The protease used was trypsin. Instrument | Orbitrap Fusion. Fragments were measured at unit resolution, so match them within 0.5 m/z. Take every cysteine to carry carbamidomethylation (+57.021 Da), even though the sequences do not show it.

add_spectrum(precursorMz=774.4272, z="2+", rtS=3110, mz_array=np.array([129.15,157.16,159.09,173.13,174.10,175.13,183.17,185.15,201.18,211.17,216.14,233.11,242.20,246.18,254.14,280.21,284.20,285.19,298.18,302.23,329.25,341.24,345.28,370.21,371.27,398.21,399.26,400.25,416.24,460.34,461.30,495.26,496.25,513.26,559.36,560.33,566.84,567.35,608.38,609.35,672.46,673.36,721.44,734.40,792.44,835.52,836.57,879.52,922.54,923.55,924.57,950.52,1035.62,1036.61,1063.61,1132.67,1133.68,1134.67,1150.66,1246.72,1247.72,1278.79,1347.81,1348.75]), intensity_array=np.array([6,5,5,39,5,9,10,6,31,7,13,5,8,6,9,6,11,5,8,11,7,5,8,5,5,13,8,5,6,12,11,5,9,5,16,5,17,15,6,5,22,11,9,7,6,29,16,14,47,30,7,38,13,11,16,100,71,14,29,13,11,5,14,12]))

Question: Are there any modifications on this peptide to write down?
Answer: Nope.

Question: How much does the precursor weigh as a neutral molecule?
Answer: Neutral mass = 2 × (m/z − 1.00728) = 1546.840 Da.

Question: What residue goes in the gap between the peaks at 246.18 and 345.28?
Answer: A gap of 99.10 fits valine (V), residue mass 99.07.

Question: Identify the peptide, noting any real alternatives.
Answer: SITNPLSYLVDVAR
P(correct): 99%
Not ruled out: none

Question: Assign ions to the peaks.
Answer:
y1-H2O: 157.16
a2: 173.13
y1: 175.13
b2-H2O: 183.17
b2: 201.18
y2: 246.18
b3-H2O: 284.20
b3: 302.23
y3: 345.28
b4-H2O: 398.21
b4: 416.24
y4: 460.34
b5-H2O: 495.26
b5-NH3: 496.25
b5: 513.26
y5: 559.36
y5+i: 560.33
y10²⁺: 566.84
b6-H2O: 608.38
y6: 672.46
y6+i: 673.36
y7: 835.52
y7+i: 836.57
y8: 922.54
y8+i: 923.55
y9: 1035.62
y10: 1132.67
y10+i: 1133.68
y11: 1246.72
y11+i: 1247.72
y12: 1347.81
y12+i: 1348.75

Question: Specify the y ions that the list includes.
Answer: y1, y2, y3, y4, y5, y6, y7, y8, y9, y10, y11 and y12.